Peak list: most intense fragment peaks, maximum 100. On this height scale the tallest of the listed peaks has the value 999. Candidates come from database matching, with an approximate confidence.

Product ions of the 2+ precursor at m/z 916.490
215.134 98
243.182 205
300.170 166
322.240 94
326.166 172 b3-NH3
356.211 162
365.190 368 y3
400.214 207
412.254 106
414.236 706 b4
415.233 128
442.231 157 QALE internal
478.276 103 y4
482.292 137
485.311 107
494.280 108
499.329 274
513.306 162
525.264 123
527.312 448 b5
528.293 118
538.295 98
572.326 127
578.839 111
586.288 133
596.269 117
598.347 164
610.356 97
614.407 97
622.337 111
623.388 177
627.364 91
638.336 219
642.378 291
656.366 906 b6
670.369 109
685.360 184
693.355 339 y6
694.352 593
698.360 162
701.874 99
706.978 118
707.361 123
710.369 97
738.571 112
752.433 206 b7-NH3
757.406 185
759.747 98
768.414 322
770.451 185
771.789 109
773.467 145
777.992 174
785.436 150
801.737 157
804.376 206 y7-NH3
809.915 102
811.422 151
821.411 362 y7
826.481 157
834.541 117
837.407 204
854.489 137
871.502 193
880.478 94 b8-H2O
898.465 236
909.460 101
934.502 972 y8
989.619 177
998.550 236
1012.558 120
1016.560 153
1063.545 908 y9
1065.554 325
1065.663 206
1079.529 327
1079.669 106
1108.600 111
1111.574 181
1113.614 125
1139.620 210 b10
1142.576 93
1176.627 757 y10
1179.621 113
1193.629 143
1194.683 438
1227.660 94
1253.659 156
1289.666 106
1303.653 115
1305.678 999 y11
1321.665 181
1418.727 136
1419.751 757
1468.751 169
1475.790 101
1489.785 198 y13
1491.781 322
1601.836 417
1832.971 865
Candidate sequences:
  TLQALEIELQSQLAM(ox)K	almost certain
Modified residues: oxidation on M15 | Matched intensity: 35% | Bonds covered: 10 of 15 | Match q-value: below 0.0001 | Source protein: Keratin, type I cytoskeletal 24 (KRT24, Q2M2I5) | Position in protein: 367-382 | Protein's organism: Homo sapiens | Measured neutral mass: 1830.965 Da

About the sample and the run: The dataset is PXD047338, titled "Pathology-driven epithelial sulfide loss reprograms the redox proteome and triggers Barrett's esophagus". Derived from Homo sapiens. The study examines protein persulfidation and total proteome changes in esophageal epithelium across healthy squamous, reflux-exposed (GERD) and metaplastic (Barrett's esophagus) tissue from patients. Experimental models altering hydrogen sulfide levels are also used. Sample conditions: material: esophageal biopsy. The enzyme used for digestion was trypsin. The peptides were measured on timsTOF Pro 2.